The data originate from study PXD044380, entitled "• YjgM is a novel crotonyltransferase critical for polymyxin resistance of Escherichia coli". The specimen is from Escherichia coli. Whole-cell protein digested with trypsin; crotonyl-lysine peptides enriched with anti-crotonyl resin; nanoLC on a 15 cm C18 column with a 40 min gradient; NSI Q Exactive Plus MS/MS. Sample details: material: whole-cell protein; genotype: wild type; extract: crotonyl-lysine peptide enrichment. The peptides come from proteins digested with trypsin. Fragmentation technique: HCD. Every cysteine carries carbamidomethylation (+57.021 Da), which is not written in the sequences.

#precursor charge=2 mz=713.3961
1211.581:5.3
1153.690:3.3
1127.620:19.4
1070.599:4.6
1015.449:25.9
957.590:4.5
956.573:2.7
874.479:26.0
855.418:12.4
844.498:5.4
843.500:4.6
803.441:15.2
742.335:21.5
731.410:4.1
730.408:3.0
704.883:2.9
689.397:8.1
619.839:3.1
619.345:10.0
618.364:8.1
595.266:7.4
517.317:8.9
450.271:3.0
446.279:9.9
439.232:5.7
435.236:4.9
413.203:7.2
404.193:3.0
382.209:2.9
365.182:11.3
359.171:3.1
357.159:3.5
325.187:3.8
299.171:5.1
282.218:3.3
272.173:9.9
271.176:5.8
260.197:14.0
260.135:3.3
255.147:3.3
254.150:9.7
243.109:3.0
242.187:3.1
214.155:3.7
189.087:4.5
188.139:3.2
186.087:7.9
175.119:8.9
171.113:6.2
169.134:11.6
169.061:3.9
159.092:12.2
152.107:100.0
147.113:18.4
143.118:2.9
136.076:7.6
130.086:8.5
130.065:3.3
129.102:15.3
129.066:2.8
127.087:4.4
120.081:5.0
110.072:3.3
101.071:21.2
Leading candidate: IGQGK(cr)ANATAWLK
ID confidence: firm
Chemical formula: C65H104N18O18
Error: +0.0 ppm
Cleavages seen: 11 of 12
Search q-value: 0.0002
Protein: Protein RecA (recA, P0A7G8)
Protein positions: 299-311
Taxon: Escherichia coli
Residues the ladder does not order: I1-G2
Identified fragments:
y1 147.11
y2 260.20
y3 446.28
y4 517.32
y5 618.36
y6 689.40
y7 803.44
y8 874.48
y9 1070.60
y10 1127.62
b2 171.11
b3 299.17
y1-H2O 129.10
y1-NH3 130.09
y2-H2O 242.19
a2 143.12
a3 271.18
p-NH3++ 704.88
internal GQG 243.11
internal GK(cr)A 325.19
internal TAW 359.17
internal QGK(cr) 382.21
internal GQGK(cr) 439.23
Q immonium 101.07
W immonium 159.09